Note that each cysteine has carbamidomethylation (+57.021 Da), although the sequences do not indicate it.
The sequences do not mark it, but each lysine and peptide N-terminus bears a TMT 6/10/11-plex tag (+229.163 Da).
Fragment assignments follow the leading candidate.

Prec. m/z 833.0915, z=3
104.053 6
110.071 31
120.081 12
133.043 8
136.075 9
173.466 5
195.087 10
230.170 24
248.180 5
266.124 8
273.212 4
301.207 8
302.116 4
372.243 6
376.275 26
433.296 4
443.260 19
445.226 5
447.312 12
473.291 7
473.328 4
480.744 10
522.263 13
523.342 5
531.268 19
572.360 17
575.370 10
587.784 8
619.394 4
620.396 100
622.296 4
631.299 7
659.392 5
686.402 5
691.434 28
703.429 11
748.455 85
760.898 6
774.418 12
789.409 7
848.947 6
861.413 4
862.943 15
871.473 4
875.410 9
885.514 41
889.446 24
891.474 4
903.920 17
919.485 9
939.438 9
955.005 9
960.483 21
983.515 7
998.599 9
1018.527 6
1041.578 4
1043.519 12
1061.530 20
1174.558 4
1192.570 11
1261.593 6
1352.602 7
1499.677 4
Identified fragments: 376.275 y1 +K | 523.342 y2 +F | 620.396 y3 +P | 691.434 y4 +A | 748.455 y5 +G | 885.514 y6 +H | 443.260 y6 2+ | 998.599 y7 +L | 301.207 b1 +A | 372.243 b2 +A | 473.291 b3 +T | 572.360 b4 +V | 659.392 b5 +S | 774.418 b6 +D | 889.446 b7 +D | 960.483 b8 +A | 1061.530 b9 +T | 1192.570 b10 +M | 1352.602 b11 +C | 1499.677 b12 +F | 875.410 b14 2+ +LH | 903.920 b15 2+ +G | 939.438 b16 2+ +A | 1043.519 b9-H2O | 1174.558 b10-H2O | 273.212 a1 | 195.087 HG internal | 266.124 HGA internal | 104.053 immonium M | 110.071 immonium H | 120.081 immonium F | 133.043 immonium C(cam) | 230.170 whole tag
Rank 1: AATVSDDATMCFLHGAPFK (confidence 99%)
Chemical formula: C105[13C]8H175N25[15N]2O32S2
Matched intensity: 73%
Cleavages seen: 18 of 18
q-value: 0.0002
From protein: Putative actin cortical patch component protein (CTHT_0046070, G0S9J1)
Position in protein: 161-179
Organism: Chaetomium thermophilum
Residues the ladder does not order: none

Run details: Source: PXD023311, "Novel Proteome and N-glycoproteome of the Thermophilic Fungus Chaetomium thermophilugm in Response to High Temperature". The biological material was derived from Thermochaetoides thermophila. Sample conditions: strain: CGMCC 3.17990; material: mycelium; medium: CCM medium; time: 3 days growth; temperature: 30, 50 and 55 °C mixed in one TMT set; fraction: 9. Proteolysis: trypsin. Instrument = Q Exactive Plus; fragmentation = HCD.